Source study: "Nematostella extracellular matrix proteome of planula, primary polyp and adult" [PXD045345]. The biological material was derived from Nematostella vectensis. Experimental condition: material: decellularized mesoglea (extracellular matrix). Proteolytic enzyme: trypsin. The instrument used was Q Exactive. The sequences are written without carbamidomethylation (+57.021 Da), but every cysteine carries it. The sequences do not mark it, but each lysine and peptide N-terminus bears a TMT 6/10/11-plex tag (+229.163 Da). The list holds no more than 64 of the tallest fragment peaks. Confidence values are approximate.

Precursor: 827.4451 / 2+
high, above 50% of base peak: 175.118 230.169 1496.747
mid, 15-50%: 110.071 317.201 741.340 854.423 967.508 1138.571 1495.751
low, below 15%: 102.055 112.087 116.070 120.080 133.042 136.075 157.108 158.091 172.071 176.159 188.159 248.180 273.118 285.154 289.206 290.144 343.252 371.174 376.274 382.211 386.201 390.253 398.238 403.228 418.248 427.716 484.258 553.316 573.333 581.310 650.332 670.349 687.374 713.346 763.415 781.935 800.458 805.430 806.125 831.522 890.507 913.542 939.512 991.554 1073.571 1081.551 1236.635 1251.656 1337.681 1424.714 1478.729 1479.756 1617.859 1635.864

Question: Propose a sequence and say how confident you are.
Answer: STYCLLNGLLDR (99%)

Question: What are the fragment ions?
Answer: {"175.118": "y1", "290.144": "y2", "403.228": "y3", "573.333": "y5", "687.374": "y6", "800.458": "y7", "913.542": "y8", "1073.571": "y9", "1236.635": "y10", "1337.681": "y11", "317.201": "b1", "418.248": "b2", "581.310": "b3", "741.340": "b4", "854.423": "b5", "967.508": "b6", "1081.551": "b7", "1138.571": "b8", "1251.656": "b9", "1479.756": "b11", "157.108": "y1-18", "158.091": "y1-17", "273.118": "y2-17", "386.201": "y3-17", "670.349": "y6-17", "289.206": "a1", "390.253": "a2", "553.316": "a3", "713.346": "a4", "939.512": "a6", "172.071": "int. NG", "285.154": "int. LNG", "398.238": "int. LLNG", "112.087": "R-17 immonium", "133.042": "C(cam) immonium", "136.075": "Y immonium", "230.169": "whole tag"}

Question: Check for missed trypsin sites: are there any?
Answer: No missed cleavages.

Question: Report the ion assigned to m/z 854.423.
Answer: Ion: b5. m/z: 854.423. Corresponds to the first 5 residues (STYCL), charge 1+.

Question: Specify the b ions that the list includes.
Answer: b1, b2, b3, b4, b5, b6, b7, b8, b9 and b11.